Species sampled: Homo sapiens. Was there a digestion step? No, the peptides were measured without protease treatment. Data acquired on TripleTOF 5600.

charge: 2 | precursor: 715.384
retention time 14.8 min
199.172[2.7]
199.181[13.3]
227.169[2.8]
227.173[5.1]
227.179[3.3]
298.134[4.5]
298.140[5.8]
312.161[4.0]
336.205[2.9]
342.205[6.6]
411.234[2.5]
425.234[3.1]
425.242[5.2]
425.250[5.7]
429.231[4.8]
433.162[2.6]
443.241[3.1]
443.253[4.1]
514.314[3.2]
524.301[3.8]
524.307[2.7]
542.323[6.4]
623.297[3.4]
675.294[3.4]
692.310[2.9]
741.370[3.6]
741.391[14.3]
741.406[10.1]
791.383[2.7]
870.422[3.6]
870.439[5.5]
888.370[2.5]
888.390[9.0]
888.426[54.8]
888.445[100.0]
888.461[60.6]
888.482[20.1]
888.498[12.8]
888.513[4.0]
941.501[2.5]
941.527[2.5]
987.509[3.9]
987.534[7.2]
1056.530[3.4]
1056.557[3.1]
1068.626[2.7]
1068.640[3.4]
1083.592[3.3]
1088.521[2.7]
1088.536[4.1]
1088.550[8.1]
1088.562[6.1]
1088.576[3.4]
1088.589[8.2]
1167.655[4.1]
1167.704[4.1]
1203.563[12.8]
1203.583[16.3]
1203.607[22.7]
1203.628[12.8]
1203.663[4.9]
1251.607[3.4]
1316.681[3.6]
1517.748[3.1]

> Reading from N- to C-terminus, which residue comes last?
Glutamate, E.

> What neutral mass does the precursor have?
1428.753 Da = 2 × (m/z − 1.00728).

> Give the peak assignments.
y6 at 692.310, y7 +V at 791.383, y8 +P at 888.445, y9 +V at 987.509, y10 +T at 1088.562, y11 +D at 1203.583, y12 +L at 1316.681, b2 +LL at 227.173, b3 +D at 342.205, b4 +T at 443.253, b5 +V at 542.323, b10 at 1068.626, b11 +V at 1167.655, y6-NH3 at 675.294, y8-H2O at 870.439, b4-H2O at 425.242, b5-H2O at 524.307, a2 at 199.181, internal LDTV at 429.231

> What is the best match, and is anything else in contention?
LLDTVPVRSSVDE
Estimated probability: 0.99

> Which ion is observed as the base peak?
m/z 888.445 is due to y8, that is, the last 8 residues (PVRSSVDE), charge 1+.

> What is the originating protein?
Phospholipid transfer protein (PLTP, P55058), residues 199 to 211.